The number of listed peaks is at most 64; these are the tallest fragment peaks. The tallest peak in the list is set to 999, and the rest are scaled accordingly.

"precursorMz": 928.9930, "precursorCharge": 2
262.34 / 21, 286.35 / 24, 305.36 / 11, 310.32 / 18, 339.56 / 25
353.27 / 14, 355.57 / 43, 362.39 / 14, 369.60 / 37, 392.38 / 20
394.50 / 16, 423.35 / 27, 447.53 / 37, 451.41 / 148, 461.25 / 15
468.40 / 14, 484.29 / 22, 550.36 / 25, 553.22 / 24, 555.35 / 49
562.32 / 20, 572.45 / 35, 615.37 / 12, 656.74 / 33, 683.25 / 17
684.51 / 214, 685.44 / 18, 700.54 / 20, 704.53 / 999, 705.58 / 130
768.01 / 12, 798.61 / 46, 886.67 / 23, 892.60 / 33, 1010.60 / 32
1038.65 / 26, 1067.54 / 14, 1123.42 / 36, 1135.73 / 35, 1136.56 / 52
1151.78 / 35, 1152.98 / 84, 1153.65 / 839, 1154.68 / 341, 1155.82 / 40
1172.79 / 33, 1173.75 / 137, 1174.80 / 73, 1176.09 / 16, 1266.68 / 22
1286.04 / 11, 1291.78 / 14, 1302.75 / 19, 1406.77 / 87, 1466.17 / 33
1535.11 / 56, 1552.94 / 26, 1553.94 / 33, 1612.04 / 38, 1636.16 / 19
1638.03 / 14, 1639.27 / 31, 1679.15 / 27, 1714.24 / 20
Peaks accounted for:
m/z 451.41: y1
m/z 550.36: y2
m/z 704.53: y4
m/z 1173.75: y8
m/z 392.38: b1
m/z 555.35: b2
m/z 684.51: b3
m/z 1038.65: b6
m/z 1153.65: b7
m/z 1406.77: b10
m/z 892.60: b5-NH3
m/z 1135.73: b7-H2O
m/z 1136.56: b7-NH3
m/z 1010.60: a6
m/z 685.44: b3 13C
m/z 705.58: y4 13C
m/z 1154.68: b7 13C
m/z 1174.80: y8 13C
Sequence: [iTRAQ8plex]-SYEPQEDPGVK[iTRAQ8plex]
Estimated confidence: very high
Runners-up: none found
Formula: C68[13C]14H129N19[15N]2O27
Theoretical neutral mass: 1855.9777 Da
Mass error: -3.4 ppm
Bonds covered: 7 of 10
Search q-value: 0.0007
Protein match: Transaldolase (Taldo1, Q9EQS0)
Measured neutral mass: 1855.971 Da
Stretches of unproven order: P4-E6, P8-G9

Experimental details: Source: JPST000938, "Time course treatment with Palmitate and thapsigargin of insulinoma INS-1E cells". The sample was obtained from Rattus rattus. Sample details: material: INS-1E insulinoma cells; strain: INS-1E. Protein digestion was performed with trypsin. Acquisition details: instrument LTQ Orbitrap Velos, fragmentation CID. Fragment tolerance: 0.5 m/z.